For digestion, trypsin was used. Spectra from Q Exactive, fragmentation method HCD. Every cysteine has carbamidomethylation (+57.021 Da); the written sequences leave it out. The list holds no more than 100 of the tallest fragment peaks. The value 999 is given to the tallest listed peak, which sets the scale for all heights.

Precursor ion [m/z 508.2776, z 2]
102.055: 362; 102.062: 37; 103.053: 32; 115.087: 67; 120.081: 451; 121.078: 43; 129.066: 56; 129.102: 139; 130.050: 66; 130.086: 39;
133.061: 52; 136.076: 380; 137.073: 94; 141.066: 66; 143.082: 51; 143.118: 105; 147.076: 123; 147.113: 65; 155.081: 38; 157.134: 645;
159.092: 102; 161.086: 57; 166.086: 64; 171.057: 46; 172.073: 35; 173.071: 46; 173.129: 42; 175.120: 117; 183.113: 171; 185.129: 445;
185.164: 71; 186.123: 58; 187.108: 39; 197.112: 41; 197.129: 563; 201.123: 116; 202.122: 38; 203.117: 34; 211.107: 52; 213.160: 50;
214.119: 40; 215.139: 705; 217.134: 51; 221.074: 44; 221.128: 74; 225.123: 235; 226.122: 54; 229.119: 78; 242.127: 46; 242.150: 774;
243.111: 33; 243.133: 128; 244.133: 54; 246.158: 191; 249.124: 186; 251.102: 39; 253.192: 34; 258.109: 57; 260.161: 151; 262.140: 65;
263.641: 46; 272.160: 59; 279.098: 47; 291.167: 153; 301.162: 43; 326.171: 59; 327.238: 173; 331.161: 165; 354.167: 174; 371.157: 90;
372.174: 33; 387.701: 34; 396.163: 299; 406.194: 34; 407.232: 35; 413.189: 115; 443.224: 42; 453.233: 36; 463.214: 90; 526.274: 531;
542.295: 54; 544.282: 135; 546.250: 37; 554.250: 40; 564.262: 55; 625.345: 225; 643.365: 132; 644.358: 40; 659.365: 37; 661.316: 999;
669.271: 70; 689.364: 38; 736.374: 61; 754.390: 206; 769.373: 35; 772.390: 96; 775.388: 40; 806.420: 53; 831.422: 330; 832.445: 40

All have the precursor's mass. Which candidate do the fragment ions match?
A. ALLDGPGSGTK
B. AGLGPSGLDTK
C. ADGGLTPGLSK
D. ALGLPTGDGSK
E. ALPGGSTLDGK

It is D, ALGLPTGDGSK.

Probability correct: 0.99
Matched peaks: 129.10 (y1-H2O), 130.09 (y1-NH3), 147.11 (y1), 157.13 (a2), 185.13 (b2), 242.15 (b3), 291.17 (y3), 331.16 (y7^2+), 371.16 (internal-PTGD), 387.70 (y8^2+), 406.19 (y4), 463.21 (y5), 546.25 (y6-H2O), 564.26 (y6), 661.32 (y7), 831.42 (y9)
Probable second peptide in the scan: KGEQVFYDYEDK/3 at m/z 507.57, with 186.12 (b2), 262.14 (y2), 443.22 (b4), 542.30 (b5), 554.25 (y4), 669.27 (y5), 689.36 (b6)